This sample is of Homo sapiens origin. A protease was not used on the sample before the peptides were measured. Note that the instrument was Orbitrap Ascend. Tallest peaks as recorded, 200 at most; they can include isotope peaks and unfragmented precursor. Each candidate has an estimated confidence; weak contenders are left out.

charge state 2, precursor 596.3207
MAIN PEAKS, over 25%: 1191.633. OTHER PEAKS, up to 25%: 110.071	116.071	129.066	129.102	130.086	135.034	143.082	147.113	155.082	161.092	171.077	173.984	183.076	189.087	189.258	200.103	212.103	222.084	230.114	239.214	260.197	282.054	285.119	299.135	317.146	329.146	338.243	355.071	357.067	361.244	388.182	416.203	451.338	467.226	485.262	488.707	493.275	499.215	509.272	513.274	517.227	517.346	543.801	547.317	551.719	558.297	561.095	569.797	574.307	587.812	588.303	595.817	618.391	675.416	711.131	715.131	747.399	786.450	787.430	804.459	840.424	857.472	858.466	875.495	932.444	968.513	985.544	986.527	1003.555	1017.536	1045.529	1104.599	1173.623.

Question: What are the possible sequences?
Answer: STQAEGTRTLK
Match confidence: 99%

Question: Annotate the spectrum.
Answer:
  147.113 y1
  260.197 y2
  361.244 y3
  517.346 y4
  618.391 y5
  675.416 y6
  804.459 y7
  875.495 y8
  1003.555 y9
  1104.599 y10
  189.087 b2
  317.146 b3
  388.182 b4
  517.227 b5
  416.203 b8++
  932.444 b9
  1045.529 b10
  129.102 y1-H2O
  130.086 y1-NH3
  786.450 y7-H2O
  787.430 y7-NH3
  985.544 y9-H2O
  986.527 y9-NH3
  493.275 y9-H2O++
  543.801 y10-H2O++
  171.077 b2-H2O
  299.135 b3-H2O
  499.215 b5-H2O
  161.092 a2
  1017.536 a10
  587.812 prec-NH3++
  1191.633 prec
  200.103 QA internal
  212.103 TQ-H2O internal
  230.114 TQ internal
  329.146 QAE internal

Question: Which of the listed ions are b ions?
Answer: b2, b3, b4, b5, b8, b9 and b10.

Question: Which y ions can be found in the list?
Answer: y1, y2, y3, y4, y5, y6, y7, y8, y9 and y10.